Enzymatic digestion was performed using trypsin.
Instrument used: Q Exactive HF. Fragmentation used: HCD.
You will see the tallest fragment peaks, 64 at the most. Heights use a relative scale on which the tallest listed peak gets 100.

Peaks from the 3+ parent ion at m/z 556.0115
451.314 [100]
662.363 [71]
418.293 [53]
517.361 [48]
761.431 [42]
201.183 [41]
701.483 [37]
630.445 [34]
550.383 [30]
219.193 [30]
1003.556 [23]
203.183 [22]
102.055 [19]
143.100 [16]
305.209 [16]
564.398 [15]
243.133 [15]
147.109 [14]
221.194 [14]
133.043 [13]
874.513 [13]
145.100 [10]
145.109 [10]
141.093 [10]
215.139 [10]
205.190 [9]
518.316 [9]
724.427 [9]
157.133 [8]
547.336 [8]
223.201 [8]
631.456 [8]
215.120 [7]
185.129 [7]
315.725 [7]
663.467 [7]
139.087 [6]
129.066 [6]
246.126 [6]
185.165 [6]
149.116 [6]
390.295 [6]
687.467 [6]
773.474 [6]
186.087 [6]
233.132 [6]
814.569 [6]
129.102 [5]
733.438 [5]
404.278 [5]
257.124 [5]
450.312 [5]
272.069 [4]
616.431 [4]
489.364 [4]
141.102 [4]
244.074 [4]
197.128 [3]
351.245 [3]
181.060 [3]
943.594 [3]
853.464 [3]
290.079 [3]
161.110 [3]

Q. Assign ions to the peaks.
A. 102.06 -> imm. E | 305.21 -> tag ion | 390.30 -> a1 | 418.29 -> b1 | 451.31 -> y1 | 547.34 -> b2 | 550.38 -> y2 | 662.36 -> b3 | 663.47 -> y3 | 733.44 -> a4 | 761.43 -> b4 | 874.51 -> b5 | 1003.56 -> b6

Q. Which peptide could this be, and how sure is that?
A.
1. [iTRAQ8plex]-LEDVLEIVK[iTRAQ8plex] | high

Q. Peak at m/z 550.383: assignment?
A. You are looking at y2 at m/z 550.383, which corresponds to the last 2 residues (VK), charge 1+.